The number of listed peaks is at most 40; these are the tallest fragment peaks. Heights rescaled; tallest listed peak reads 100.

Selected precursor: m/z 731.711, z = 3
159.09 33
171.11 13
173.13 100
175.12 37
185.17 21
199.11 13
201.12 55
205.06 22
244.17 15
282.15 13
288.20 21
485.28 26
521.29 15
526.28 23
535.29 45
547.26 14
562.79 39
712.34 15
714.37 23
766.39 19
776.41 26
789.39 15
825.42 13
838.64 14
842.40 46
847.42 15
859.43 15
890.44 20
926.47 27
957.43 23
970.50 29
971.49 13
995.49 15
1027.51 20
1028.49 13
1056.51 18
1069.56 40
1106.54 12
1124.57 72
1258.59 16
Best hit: VDAERDGVKVPTTLAEYCVK, probability 90%
PTMs: none; Theoretical neutral mass: 2192.1147 Da; Explained intensity: 36%; Backbone bonds with an ion: 7 of 19; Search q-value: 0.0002; Protein match: Ubiquitin-conjugating enzyme E2 R1 (CDC34, P49427); Species: Homo sapiens
Interpreted peaks:
159.09 33 unknown
171.11 13 unknown
173.13 100 unknown
175.12 37 unknown
185.17 21 unknown
199.11 13 unknown
201.12 55 unknown
205.06 22 unknown
244.17 15 unknown
282.15 13 unknown
288.20 21 unknown
485.28 26 unknown
521.29 15 unknown
526.28 23 b(10)-H2O^2+
535.29 45 b(10)^2+
547.26 14 unknown
562.79 39 y(10)^2+
712.34 15 y(6)
714.37 23 unknown
766.39 19 unknown
776.41 26 unknown
789.39 15 unknown
825.42 13 y(7)
838.64 14 unknown
842.40 46 b(8)
847.42 15 unknown
859.43 15 unknown
890.44 20 unknown
926.47 27 y(8)
957.43 23 unknown
970.50 29 b(9)
971.49 13 unknown
995.49 15 unknown
1027.51 20 y(9)
1028.49 13 unknown
1056.51 18 unknown
1069.56 40 b(10)
1106.54 12 unknown
1124.57 72 y(10)
1258.59 16 unknown

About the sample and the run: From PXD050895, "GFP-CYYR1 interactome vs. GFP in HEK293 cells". The sample derives from Homo sapiens. The sample: strain: HEK293; material: cell lysate; extract: GFP-Trap affinity pull-down. Proteolysis was carried out with trypsin. Instrument: Q Exactive HF-X, HCD.